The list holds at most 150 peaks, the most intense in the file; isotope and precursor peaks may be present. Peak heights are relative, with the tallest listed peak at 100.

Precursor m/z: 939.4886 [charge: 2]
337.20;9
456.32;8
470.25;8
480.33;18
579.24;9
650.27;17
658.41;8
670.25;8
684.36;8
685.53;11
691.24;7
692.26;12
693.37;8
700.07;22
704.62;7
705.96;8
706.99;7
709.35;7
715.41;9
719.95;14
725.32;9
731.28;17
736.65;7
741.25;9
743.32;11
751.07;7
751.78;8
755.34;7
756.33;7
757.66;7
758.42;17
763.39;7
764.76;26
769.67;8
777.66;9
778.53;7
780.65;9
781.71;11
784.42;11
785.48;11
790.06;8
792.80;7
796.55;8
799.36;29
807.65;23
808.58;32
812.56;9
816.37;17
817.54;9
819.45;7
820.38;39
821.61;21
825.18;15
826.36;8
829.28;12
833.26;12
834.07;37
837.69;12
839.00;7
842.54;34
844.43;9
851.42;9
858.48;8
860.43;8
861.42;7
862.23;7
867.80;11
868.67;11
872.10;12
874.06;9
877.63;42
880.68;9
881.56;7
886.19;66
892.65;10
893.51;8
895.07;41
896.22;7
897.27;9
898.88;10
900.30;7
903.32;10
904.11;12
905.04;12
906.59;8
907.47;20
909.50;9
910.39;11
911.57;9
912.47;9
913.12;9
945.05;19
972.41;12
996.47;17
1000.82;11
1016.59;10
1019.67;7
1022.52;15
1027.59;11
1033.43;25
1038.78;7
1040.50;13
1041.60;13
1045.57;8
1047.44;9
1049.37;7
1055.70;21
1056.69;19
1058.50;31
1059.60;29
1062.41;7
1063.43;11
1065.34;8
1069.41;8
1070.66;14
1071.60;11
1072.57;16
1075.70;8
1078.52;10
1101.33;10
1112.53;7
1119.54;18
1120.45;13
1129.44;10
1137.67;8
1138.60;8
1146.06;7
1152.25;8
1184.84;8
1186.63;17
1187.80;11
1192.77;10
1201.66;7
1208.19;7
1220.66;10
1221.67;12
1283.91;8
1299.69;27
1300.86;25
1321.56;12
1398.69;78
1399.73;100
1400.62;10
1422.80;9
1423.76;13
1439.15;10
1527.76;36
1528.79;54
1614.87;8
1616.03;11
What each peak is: 579.24 y6, 692.26 y7 +L, 820.38 y8 +K, 1119.54 y11 +GEL, 1220.66 y12 +T, 1321.56 y13 +T, 1422.80 y14 +T, 456.32 b4, 658.41 b6 +TT, 816.37 b8 +TG, 1058.50 b10 +EL, 1186.63 b11 +K, 1299.69 b12 +L, 1398.69 b13 +V, 1527.76 b14 +E, 1614.87 b15 +S, 895.07 b17(2+) +SS, 741.25 b7-H2O, 799.36 b8-NH3, 1040.50 b10-H2O, 731.28 a7, 817.54 b8 13C, 1120.45 y11 13C, 1187.80 b11 13C, 1300.86 b12 13C
Candidate: DLVQTTTGELKLVESSSA
Reliability: 0.99
Other contenders: none in contention
Mods: none
Formula: C79H136N20O32
Share of listed intensity explained: 24%
Cleavages seen: 12 of 17
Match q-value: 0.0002
From protein: Probable phosphatase SPAC5H10.03 (SPAC5H10.03, Q09676)
Observed mass: 1876.963 Da
Order not fixed by the main ion series: D1-Q4, E9-L10

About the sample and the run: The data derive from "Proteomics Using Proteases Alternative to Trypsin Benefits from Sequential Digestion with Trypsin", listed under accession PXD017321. Material from Schizosaccharomyces pombe OY26 was analysed. Experimental condition: strain: oy26; material: whole cell lysate; extract: in-gel digest with AspN. The protease here was Asp-N. Instrument: LTQ Orbitrap Elite (fragmentation by CID). Fragment m/z values are accurate only to about 0.5.